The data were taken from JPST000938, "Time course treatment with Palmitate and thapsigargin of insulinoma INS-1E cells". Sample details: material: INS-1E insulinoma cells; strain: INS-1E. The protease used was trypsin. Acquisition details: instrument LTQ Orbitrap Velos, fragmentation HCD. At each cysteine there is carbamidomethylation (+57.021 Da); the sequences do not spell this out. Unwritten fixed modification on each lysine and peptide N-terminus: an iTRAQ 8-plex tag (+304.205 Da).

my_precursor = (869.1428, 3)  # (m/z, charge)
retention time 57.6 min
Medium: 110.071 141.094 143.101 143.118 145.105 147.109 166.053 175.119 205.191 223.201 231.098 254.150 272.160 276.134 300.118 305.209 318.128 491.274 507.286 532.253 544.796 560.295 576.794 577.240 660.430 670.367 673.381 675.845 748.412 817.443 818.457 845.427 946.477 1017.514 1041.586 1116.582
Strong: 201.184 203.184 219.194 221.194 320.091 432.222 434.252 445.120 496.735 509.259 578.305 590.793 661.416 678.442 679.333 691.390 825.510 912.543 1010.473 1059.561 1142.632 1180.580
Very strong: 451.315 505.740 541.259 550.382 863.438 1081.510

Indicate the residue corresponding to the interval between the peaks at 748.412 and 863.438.
A difference of 115.026 is observed; it matches aspartate (D), residue mass 115.027.

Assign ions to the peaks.
m/z 451.315: y1 +K
m/z 550.382: y2 +V
m/z 678.442: y3 +Q
m/z 825.510: y4 +F
m/z 912.543: y5 +S
m/z 1041.586: y6 +E
m/z 1142.632: y7 +T
m/z 434.252: b1 +E
m/z 491.274: b2 +G
m/z 578.305: b3 +S
m/z 691.390: b4 +I
m/z 748.412: b5 +G
m/z 863.438: b6 +D
m/z 1010.473: b7 +M[+15.9949]
m/z 1081.510: b8 +A
m/z 1180.580: b9 +V
m/z 660.430: y3-H2O
m/z 661.416: y3-NH3
m/z 560.295: b3-H2O
m/z 673.381: b4-H2O
m/z 845.427: b6-H2O
m/z 946.477: b7-CH4SO
m/z 1017.514: b8-CH4SO
m/z 1116.582: b9-CH4SO
m/z 231.098: int(TE)
m/z 254.150: int(GIT-H2O)
m/z 272.160: int(GIT)
m/z 276.134: int(FQ)
m/z 300.118: int(TES-H2O)
m/z 318.128: int(TES)
m/z 320.091: int(GDM[+15.9949])
m/z 305.209: whole tag

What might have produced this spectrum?
EGSIGDM[+15.9949]AVLGITESFQVK, probability 90%